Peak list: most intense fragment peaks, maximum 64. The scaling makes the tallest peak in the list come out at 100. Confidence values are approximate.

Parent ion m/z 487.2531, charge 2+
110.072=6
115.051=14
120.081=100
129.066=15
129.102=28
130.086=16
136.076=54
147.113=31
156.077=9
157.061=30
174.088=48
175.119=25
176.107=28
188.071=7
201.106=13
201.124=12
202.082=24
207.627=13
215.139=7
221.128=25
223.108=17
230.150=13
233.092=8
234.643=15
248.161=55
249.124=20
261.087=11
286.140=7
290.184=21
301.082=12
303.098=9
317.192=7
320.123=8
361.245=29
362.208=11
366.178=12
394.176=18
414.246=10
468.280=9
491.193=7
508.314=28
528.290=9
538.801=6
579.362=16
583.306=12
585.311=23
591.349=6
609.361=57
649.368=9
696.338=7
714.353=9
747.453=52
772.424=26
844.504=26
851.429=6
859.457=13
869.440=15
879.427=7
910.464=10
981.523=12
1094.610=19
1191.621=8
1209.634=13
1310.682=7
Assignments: 120.081 immonium F, 129.102 y1-H2O, 130.086 y1-NH3, 136.076 immonium Y, 147.113 y1, 174.088 a2, 202.082 b2, 215.139 int. LT, 221.128 int. TF-CO, 230.150 y2-H2O, 248.161 y2, 249.124 int. TF, 361.245 y3, 362.208 int. TFL, 508.314 y4, 591.349 y5-H2O, 609.361 y5, 772.424 y6, 859.457 y7
Sequences that fit:
1) NSYTFLTK [firm, 99%]
PTMs: none
Theoretical neutral mass: 972.4916 Da
Precursor mass error: +0.0 ppm
Share of listed intensity explained: 49%
Bonds covered: 7 of 7
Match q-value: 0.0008
Observed mass: 972.492 Da

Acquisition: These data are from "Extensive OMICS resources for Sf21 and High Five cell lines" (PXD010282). Species listed for the study: Spodoptera frugiperda and Trichoplusia ni. Experimental condition: strain: Sf21; material: cells; extract: tryptic peptides, high pH reversed-phase prefractionated; method: MaxQuant Andromeda peak list, HCD FTMS. Enzyme: trypsin. Peaks come from MaxQuant's processed lists, in which most multiply charged fragments are given as 1+.